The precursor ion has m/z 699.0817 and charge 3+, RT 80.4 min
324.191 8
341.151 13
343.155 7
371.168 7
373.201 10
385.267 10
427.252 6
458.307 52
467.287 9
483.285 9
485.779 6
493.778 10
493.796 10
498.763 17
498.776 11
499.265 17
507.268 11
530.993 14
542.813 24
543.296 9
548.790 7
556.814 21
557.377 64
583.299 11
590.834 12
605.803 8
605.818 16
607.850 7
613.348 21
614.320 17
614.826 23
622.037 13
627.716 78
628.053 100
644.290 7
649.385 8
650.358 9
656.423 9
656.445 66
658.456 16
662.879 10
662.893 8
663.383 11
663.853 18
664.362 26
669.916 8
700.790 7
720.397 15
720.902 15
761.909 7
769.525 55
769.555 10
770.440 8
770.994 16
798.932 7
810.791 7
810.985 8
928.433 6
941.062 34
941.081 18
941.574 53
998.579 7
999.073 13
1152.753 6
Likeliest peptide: VDPENFKLLGNVLVVVLAR
Certainty: confident
Mods: none; Elemental formula: C97H163N25O26; Theoretical neutral mass: 2094.2201 Da; Precursor mass error: +1.5 ppm; Intensity explained: 53%; Cleavages seen: 9 of 18; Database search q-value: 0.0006; Organism: Bos taurus; Neutral mass: 2094.223 Da; Peptide ends: one end was not made by the enzyme
Assigned peaks: 628.053 (y17+++ iso1); 627.716 (y17+++); 656.445 (y6+); 557.377 (y5+); 769.525 (y7+); 458.307 (y4+); 941.062 (y17++); 614.826 (b11++ iso1); 663.853 (b12++); 614.320 (b11++); 770.994 (y14++); 720.397 (b13++); 720.902 (b13++ iso1); 999.073 (y18++ iso1); 385.267 (y7++); 605.803 (b11-NH3++); 548.790 (b10-NH3++); 998.579 (y18++); 1152.753 (y11+)

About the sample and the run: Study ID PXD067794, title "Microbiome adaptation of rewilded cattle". Sample: Bos taurus. Conditions of this sample: material: feces; setting: rewilded free-ranging herd, forest and coastal foraging; extract: microbial cell protein, in-gel tryptic digest. Digestion: trypsin. The instrument in this experiment was timsTOF Pro.